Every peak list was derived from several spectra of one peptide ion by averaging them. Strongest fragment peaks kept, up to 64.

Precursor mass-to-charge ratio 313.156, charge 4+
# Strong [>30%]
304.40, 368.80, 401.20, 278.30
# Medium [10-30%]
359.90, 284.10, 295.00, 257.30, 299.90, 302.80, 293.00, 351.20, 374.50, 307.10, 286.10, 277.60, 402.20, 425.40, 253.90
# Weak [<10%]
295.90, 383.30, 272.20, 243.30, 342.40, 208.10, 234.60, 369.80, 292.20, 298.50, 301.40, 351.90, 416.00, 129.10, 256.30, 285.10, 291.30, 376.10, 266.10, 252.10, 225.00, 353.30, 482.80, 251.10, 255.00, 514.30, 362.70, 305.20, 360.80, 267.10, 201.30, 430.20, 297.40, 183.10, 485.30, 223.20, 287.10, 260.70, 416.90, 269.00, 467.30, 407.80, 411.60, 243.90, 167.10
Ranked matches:
- REDLNHGGSHK, 0.99
Calculated mass: 1248.5959 Da
Matched intensity: 30%
Source protein: Tryptophan synthase (trp2, O13831)
Position in protein: 371-381
Taxon: Schizosaccharomyces pombe
Peak annotations: [(284.10, "y2+"), (286.10, "b2+"), (368.80, "y7++"), (383.30, "b6++"), (401.20, "b3+"), (402.20, "b3+ isotope"), (425.40, "y8++"), (485.30, "y5+"), (514.30, "b4+")]

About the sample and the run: The sample was taken from Schizosaccharomyces pombe. Spectra were acquired by CID fragmentation. Fragments were measured at unit resolution, so match them within 0.5 m/z.